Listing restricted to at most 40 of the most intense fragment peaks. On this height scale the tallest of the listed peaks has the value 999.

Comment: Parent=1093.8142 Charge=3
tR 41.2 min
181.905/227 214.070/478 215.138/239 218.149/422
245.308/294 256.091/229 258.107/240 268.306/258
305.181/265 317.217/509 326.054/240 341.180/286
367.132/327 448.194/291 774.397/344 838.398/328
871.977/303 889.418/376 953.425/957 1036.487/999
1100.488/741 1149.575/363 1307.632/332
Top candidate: GAEGSTIYFHYAGYFEDGTLFDSSM[Oxidation]AEVAK
Probability correct: 0.60
Could also be: none
Neutral mass: 3278.421 Da
Identified fragments: 218.149 y(2), 258.107 b(3), 317.217 y(3), 448.194 int(YFH), 774.397 y(8)-CH4SO, 838.398 y(8), 889.418 y(9)-CH4SO, 953.425 y(9), 1036.487 y(10)-CH4SO, 1100.488 y(10), 1149.575 y(11)-CH4SO

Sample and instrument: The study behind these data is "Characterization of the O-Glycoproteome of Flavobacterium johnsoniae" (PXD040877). The biological source of the sample is Flavobacterium johnsoniae UW101. Protein digestion was performed with trypsin. Source instrument: Orbitrap Fusion Lumos.